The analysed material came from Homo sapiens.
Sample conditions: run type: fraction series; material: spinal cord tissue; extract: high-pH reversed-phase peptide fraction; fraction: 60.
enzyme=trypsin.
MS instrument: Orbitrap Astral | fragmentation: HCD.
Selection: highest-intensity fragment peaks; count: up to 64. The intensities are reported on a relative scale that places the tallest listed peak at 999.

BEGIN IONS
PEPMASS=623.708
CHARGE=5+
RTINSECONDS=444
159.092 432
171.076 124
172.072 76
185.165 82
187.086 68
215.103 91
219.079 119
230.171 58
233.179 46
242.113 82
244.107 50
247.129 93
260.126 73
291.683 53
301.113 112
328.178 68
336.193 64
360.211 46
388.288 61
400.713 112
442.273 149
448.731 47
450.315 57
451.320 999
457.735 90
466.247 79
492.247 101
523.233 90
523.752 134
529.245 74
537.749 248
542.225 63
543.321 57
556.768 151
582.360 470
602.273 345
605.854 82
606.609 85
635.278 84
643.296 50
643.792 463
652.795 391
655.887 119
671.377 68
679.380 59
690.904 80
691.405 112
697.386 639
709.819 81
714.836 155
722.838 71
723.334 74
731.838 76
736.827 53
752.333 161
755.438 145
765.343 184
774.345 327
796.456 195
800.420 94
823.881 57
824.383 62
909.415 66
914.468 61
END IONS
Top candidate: [+304.2071]-HTQENC[+57.0215]ETWGVNGETGTLVDMK[+304.2071] (high)
Mods: a TMTpro tag on the N-terminus, carbamidomethylation on C6 and a TMTpro tag on K22; Cleavages seen: 15 of 21; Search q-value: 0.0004; Protein match: T-complex protein 1 subunit gamma (CCT3, P49368); Protein positions: 470-491; Protein's organism: Homo sapiens; Neutral mass: 3113.504 Da; Residues the ladder does not order: W9-G10, N12-G13, E14-L18
Identified fragments: immonium W (159.092) | int(NG) (172.072) | int(VD) (215.103) | int(WG) (244.107) | y2(2+) (291.683) | int(NGE) (301.113) | b3(2+) (336.193) | b4(2+) (400.713) | b1 (442.273) | b5-H2O(2+) (448.731) | y1 (451.320) | b5(2+) (457.735) | b6(2+) (537.749) | b2 (543.321) | y2 (582.360) | b7(2+) (602.273) | b8-H2O(2+) (643.792) | b8(2+) (652.795) | b3 (671.377) | y3-H2O (679.380) | y3 (697.386) | b9-H2O(2+) (736.827) | b10-H2O(2+) (765.343) | b10(2+) (774.345) | y4 (796.456) | b4 (800.420) | b11(2+) (823.881) | b11(2+) 13C (824.383) | b13(2+) (909.415) | b5 (914.468)